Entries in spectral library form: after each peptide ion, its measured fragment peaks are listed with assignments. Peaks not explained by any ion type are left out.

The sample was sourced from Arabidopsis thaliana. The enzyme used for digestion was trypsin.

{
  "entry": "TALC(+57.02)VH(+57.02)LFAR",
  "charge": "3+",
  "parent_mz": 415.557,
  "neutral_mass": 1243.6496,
  "m_z": [145.098,155.082,158.092,173.092,175.119,229.132,246.128,246.156,274.123,286.176,294.157,308.174,350.699,393.225,400.234,407.242,454.189,471.737,480.250,506.311,536.792,572.311,700.392,799.461,959.490],
  "height": [100,5,8,34,36,7,8,8,15,6,14,9,63,32,39,7,10,20,86,67,82,25,60,42,33],
  "annotation": ["a2","b2-H2O","y1-NH3","b2","y1","y2-NH3","int. LC(+57.02)-CO","y2","int. LC(+57.02)","b3","int. VH(+57.02)","int. H(+57.02)L","y5++","y3","y6++","int. VH(+57.02)L","int. C(+57.02)VH(+57.02)","y7-NH3++","y7++","y4","y8++","y9++","y5","y6","y7"]
}
ID confidence: fairly high, 90%

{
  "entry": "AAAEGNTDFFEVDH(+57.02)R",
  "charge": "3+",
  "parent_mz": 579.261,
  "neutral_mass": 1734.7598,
  "m_z": [175.119,214.119,369.199,430.205,484.224,503.741,561.250,583.291,611.776,668.797,688.800,697.307,712.338,752.825,761.827,788.847,797.356,859.402,1006.466,1121.489],
  "height": [23,23,35,11,11,43,21,15,18,13,12,100,25,26,46,12,62,39,31,20],
  "annotation": ["y1","b3","y2","y6++","y3","y7++","y8++","y4","y9++","y10++","y11-NH3++","y11++","y5","y12-H2O++","y12++","y13-NH3++","y13++","y6","y7","y8"]
}
ID confidence: fairly high, 90%